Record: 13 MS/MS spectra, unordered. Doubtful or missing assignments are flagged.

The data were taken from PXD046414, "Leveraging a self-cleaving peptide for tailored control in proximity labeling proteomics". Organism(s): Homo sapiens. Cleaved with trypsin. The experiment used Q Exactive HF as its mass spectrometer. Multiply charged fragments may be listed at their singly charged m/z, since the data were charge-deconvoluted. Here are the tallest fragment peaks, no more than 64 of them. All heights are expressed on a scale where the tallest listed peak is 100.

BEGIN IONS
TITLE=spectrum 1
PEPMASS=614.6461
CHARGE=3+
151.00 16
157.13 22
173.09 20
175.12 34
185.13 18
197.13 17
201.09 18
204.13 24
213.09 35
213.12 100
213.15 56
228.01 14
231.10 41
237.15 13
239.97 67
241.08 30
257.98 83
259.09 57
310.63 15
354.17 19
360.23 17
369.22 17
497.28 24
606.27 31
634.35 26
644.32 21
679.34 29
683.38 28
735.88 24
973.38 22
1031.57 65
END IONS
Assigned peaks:
m/z 204.13: y2
m/z 360.23: y4
m/z 497.28: y5
m/z 634.35: y6
m/z 679.34: y14++
m/z 735.88: y15++
m/z 259.09: b2
m/z 241.08: b2-H2O
m/z 354.17: b3-H2O
m/z 231.10: a2
Best candidate: EEILANGGSLSHHHGVGK
How sure: good
Mass error: -0.8 ppm
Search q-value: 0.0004
Protein match: Alkyldihydroxyacetonephosphate synthase, peroxisomal (AGPS, O00116)

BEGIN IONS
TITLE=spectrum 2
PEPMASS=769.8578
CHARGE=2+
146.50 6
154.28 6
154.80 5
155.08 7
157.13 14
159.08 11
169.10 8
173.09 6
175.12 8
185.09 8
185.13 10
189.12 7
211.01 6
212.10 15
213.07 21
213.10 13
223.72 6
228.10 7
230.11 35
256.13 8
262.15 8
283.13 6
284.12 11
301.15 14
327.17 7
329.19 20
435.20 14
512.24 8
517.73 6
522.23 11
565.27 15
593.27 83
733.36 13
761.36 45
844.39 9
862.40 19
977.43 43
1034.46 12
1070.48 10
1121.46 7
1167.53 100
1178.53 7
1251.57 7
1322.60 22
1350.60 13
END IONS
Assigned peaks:
m/z 175.12: y1
m/z 262.15: y2
m/z 1070.48: y10
m/z 1167.53: y11
m/z 159.08: b2
m/z 230.11: b3
m/z 301.15: b4
m/z 212.10: b3-H2O
m/z 761.36: parent-NH3++
Best candidate: SAAAAPGSEASFTESR
How sure: good
Mass error: +0.1 ppm
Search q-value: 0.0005
Protein match: Zinc finger protein 608 (ZNF608, Q9ULD9)

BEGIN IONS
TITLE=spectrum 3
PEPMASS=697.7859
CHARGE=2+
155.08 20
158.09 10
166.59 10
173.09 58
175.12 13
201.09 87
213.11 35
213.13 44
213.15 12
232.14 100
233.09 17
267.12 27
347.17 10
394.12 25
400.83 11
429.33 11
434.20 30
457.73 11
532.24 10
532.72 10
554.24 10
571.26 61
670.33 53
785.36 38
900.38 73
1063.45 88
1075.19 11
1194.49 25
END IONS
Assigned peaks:
m/z 175.12: y1
m/z 232.14: y2
m/z 347.17: y3
m/z 434.20: y4
m/z 571.26: y5
m/z 670.33: y6
m/z 785.36: y7
m/z 900.38: y8
m/z 1063.45: y9
m/z 1194.49: y10
m/z 201.09: b2
m/z 158.09: y1-NH3
m/z 554.24: y5-NH3
m/z 173.09: a2
m/z 394.12: internal YDD
Best candidate: AEMYDDVHSDGR
How sure: firm
Mass error: +0.3 ppm
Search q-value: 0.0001
Protein match: SURP and G-patch domain-containing protein 2 (SUGP2, Q8IX01)

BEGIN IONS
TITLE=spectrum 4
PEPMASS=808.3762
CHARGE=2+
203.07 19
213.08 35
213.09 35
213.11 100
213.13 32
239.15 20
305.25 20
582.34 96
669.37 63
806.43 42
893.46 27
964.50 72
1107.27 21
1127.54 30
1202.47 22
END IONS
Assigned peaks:
m/z 582.34: y5
m/z 669.37: y6
m/z 806.43: y7
m/z 893.46: y8
m/z 964.50: y9
m/z 203.07: b2
Best candidate: SDATNYASHSPPVNR
How sure: firm
Mass error: -0.5 ppm
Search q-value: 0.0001
Protein match: AMSH-like protease (STAMBPL1, Q96FJ0)

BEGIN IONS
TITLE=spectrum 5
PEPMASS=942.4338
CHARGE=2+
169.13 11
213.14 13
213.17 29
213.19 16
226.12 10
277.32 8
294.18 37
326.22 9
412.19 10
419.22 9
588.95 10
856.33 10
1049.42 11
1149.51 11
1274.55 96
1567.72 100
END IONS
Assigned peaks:
m/z 419.22: y4
m/z 1049.42: y10
m/z 1274.55: y12
m/z 1567.72: y15
m/z 226.12: internal QP
m/z 294.18: internal PPV
Best candidate: TSQPPVPQGEAEEDSQGK
How sure: tentative

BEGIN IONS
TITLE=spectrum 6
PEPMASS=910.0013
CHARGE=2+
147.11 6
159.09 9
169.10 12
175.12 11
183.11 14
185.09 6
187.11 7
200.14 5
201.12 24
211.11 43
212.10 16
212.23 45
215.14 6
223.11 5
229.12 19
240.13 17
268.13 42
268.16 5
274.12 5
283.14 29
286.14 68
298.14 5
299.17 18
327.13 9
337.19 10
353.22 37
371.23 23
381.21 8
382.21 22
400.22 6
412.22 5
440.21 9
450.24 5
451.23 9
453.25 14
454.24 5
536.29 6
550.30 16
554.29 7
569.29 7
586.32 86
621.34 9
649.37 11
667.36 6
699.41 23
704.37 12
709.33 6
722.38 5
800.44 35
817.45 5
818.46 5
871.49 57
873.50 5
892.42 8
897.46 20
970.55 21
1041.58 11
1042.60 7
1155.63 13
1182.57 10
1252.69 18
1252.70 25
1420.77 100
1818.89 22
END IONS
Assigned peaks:
m/z 147.11: y1
m/z 586.32: y5
m/z 699.41: y6
m/z 800.44: y7
m/z 871.49: y8
m/z 970.55: y9
m/z 1041.58: y10
m/z 1155.63: y11
m/z 1252.69: y12
m/z 1420.77: y14
m/z 229.12: b2
m/z 286.14: b3
m/z 569.29: y5-NH3
m/z 211.11: b2-H2O
m/z 268.13: b3-H2O
m/z 381.21: b4-H2O
m/z 201.12: a2
m/z 169.10: internal PA
m/z 212.10: internal PN
m/z 215.14: internal TL
m/z 283.14: internal APN
m/z 327.13: internal PDN
m/z 440.21: internal LPDN
m/z 451.23: internal PAPNA
m/z 453.25: internal PNAVA
m/z 550.30: internal PAPNAV
m/z 554.29: internal PNAVAT
Best candidate: EVGIPAPNAVATLPDNIK
How sure: firm
Mass error: -0.4 ppm
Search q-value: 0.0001
Protein match: Zinc finger protein 609 (ZNF609, O15014)

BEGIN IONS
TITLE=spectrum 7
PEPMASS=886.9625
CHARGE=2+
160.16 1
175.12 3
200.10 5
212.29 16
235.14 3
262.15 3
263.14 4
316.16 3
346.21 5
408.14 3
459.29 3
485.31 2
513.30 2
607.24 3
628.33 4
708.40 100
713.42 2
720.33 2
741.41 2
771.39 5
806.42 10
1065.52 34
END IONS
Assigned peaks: none made
Best candidate: unknown

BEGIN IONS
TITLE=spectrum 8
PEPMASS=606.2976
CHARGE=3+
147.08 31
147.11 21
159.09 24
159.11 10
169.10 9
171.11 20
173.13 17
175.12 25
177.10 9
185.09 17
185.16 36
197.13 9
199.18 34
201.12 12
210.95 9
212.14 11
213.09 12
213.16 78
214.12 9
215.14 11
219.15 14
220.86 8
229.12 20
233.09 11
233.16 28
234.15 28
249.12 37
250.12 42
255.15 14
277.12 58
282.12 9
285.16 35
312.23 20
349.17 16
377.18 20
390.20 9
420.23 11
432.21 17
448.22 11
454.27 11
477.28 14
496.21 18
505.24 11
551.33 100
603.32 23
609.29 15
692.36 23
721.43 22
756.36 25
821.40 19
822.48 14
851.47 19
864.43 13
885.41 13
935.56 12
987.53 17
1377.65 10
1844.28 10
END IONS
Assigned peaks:
m/z 147.11: y1
m/z 234.15: y2
m/z 349.17: y3
m/z 496.21: y4
m/z 609.29: y5
m/z 756.36: y6
m/z 885.41: y7
m/z 171.11: b2
m/z 285.16: b3
m/z 448.22: b4
m/z 432.21: y4-CH4SO
m/z 692.36: y6-CH4SO
m/z 821.40: y7-CH4SO
m/z 864.43: y16-H2O++
Best candidate: AVNYVGAGTVEFIM(+15.99)DSK
How sure: firm
Mass error: -0.2 ppm
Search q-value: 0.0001
Protein match: Methylcrotonoyl-CoA carboxylase subunit alpha, mitochondrial (MCCC1, Q96RQ3)

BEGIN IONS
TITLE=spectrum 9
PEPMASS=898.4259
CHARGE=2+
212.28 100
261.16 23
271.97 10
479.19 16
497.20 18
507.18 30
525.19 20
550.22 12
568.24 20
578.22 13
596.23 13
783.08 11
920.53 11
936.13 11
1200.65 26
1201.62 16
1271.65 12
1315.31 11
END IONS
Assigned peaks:
m/z 261.16: y2
m/z 1271.65: y12
m/z 525.19: b4
m/z 596.23: b5
m/z 507.18: b4-H2O
m/z 578.22: b5-H2O
m/z 568.24: a5
Best candidate: EEEHAPELSANQTVNK
How sure: tentative

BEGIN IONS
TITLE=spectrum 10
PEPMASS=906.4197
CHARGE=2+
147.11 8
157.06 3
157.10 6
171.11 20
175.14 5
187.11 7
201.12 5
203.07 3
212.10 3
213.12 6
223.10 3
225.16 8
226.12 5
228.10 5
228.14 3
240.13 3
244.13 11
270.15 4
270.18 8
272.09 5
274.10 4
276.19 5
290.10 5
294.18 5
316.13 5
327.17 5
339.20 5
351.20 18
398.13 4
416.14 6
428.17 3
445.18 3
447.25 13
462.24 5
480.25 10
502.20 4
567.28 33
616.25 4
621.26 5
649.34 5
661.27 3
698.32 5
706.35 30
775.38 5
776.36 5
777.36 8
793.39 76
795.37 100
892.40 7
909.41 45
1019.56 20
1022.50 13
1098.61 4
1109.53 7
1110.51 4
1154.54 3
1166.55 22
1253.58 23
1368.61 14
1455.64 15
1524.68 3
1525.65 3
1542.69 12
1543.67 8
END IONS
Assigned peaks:
m/z 147.11: y1
m/z 294.18: y2
m/z 351.20: y3
m/z 480.25: y4
m/z 567.28: y5
m/z 698.32: y6
m/z 795.37: y7
m/z 909.41: y8
m/z 1022.50: y9
m/z 1109.53: y10
m/z 1166.55: y11
m/z 1253.58: y12
m/z 1368.61: y13
m/z 1455.64: y14
m/z 1542.69: y15
m/z 171.11: b2
m/z 270.18: b3
m/z 462.24: y4-H2O
m/z 777.36: y7-H2O
m/z 892.40: y8-NH3
m/z 1524.68: y15-H2O
m/z 1525.65: y15-NH3
m/z 339.20: b4-H2O
m/z 157.10: internal GV
m/z 187.11: internal VS
m/z 201.12: internal SI
m/z 203.07: internal SD
m/z 212.10: internal NP
m/z 226.12: internal GVS-H2O
m/z 228.14: internal IN
m/z 244.13: internal GVS
m/z 272.09: internal SSD-H2O
m/z 274.10: internal SEG
m/z 290.10: internal SSD
m/z 316.13: internal PMS
m/z 445.18: internal PMSE
m/z 502.20: internal PMSEG
Best candidate: IGVSSDSGSINPMSEGFK
How sure: good
Mass error: -8.8 ppm

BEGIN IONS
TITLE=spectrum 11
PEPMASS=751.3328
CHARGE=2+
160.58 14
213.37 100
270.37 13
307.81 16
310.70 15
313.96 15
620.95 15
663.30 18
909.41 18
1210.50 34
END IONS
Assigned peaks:
m/z 663.30: y6
m/z 909.41: y8-CH4SO
m/z 1210.50: y11-CH4SO
Best candidate: KVEGDM(+15.99)YESANSR
How sure: tentative

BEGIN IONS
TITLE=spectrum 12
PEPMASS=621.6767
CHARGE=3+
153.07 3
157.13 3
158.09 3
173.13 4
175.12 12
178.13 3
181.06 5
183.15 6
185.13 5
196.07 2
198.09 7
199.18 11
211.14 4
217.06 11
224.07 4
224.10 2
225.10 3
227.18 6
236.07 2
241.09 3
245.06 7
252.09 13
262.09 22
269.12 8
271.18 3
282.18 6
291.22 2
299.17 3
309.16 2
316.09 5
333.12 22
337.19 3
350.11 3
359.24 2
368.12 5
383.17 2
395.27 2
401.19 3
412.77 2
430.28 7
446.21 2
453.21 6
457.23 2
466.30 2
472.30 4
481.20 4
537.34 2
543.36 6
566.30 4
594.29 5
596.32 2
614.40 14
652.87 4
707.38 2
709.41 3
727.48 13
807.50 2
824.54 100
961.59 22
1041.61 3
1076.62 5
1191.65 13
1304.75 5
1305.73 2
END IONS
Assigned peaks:
m/z 175.12: y1
m/z 185.13: b2
m/z 1191.65: b10
m/z 596.32: b10++
m/z 158.09: y1-NH3
m/z 157.13: a2
Best candidate: IAKIFEIQTM(+15.99)PNGKTR
How sure: tentative

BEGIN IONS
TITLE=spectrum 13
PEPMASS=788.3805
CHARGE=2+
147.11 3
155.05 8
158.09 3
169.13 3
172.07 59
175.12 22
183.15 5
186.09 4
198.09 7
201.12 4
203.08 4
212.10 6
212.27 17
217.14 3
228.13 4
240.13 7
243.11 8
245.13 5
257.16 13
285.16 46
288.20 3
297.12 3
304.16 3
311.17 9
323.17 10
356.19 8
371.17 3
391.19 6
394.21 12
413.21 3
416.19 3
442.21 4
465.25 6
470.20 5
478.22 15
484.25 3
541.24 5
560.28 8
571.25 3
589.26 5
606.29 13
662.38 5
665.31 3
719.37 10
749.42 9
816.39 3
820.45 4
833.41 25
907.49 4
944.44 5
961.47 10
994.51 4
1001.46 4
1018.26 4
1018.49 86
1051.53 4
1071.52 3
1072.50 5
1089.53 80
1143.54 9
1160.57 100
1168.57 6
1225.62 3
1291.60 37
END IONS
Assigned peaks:
m/z 175.12: y1
m/z 304.16: y2
m/z 391.19: y3
m/z 478.22: y4
m/z 606.29: y5
m/z 719.37: y6
m/z 833.41: y7
m/z 961.47: y8
m/z 1018.49: y9
m/z 1089.53: y10
m/z 1160.57: y11
m/z 1291.60: y12
m/z 172.07: b2
m/z 285.16: b3
m/z 416.19: b4
m/z 158.09: y1-NH3
m/z 589.26: y5-NH3
m/z 816.39: y7-NH3
m/z 944.44: y8-NH3
m/z 1001.46: y9-NH3
m/z 1071.52: y10-H2O
m/z 1072.50: y10-NH3
m/z 1143.54: y11-NH3
m/z 155.05: b2-NH3
m/z 470.20: b5-NH3
m/z 541.24: b6-NH3
m/z 257.16: a3
m/z 186.09: internal GQ
m/z 203.08: internal MA
m/z 217.14: internal LM-CO
m/z 228.13: internal NL
m/z 243.11: internal QN
m/z 245.13: internal LM
m/z 356.19: internal QNL
m/z 413.21: internal GQNL
m/z 484.25: internal QNLQ
Best candidate: GNLMAAGQNLQSSER
How sure: firm
Mass error: -0.4 ppm
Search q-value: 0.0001
Protein match: PAX-interacting protein 1 (PAXIP1, Q6ZW49)